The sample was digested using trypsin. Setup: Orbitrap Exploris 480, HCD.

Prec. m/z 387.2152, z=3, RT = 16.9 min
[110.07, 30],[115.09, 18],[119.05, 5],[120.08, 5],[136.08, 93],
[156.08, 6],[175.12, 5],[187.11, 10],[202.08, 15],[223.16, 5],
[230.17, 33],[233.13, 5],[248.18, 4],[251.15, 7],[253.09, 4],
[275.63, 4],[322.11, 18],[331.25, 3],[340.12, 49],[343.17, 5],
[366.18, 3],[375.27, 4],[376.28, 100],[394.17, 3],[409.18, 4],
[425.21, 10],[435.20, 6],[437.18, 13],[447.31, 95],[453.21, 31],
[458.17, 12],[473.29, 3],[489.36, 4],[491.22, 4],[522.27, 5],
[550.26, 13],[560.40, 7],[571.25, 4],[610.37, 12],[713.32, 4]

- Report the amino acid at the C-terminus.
  Lysine [K].

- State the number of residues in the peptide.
  The peptide is 8 residues long.

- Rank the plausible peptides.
  1. SDHLPYAK(tmt) (very high)

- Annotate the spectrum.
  {"376.28": "y1", "447.31": "y2", "136.08": "immonium Y", "340.12": "b3", "230.17": "whole tag", "453.21": "b4", "110.07": "immonium H", "322.11": "b3-18", "550.26": "b5", "610.37": "y3", "425.21": "a4", "251.15": "int(HL)", "435.20": "b4-18", "223.16": "int(HL-28)", "522.27": "a5", "275.63": "b5^2", "253.09": "int(DH)", "713.32": "b6", "366.18": "int(DHL)"}